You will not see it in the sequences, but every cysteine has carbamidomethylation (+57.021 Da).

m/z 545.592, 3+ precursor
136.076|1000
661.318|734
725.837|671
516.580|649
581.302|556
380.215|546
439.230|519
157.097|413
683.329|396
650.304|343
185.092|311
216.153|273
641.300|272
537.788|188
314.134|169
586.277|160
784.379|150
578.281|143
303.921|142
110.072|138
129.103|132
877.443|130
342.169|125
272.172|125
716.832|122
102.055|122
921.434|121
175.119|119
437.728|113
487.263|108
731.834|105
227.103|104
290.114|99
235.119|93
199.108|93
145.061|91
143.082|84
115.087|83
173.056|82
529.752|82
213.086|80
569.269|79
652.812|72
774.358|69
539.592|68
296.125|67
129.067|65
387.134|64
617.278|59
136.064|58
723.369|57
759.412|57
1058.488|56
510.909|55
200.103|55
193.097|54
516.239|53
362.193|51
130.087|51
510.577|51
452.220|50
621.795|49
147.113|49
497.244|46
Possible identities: {"SPECSTVDGGSQVRR": "99%"}
Formula: C63H107N23O26S | Calculated monoisotopic mass: 1633.7478 Da | Cleavages seen: 9 of 14 | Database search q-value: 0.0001 | Species: Mus musculus | Residues the ladder does not order: G9-R14
Matched peaks:
175.12  y1+ +R
380.22  y7++
437.73  y8++ +D
487.26  y9++ +V
537.79  y10++ +T
581.30  y11++ +S
661.32  y12++ +C
725.84  y13++ +E
774.36  y14++ +P
516.58  y14+++
185.09  b2+ +SP
314.13  b3+ +E
716.83  y13-H2O++
296.13  b3-H2O+
157.10  a2+
539.59  precursor-H2O+++
387.13  int(PEC)
102.06  imm E

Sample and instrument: The sample material stems from Mus musculus. The sample: genotype: wild type; health: healthy. The proteins had been digested by trypsin. Recorded with HCD fragmentation (instrument: Q Exactive HF-X).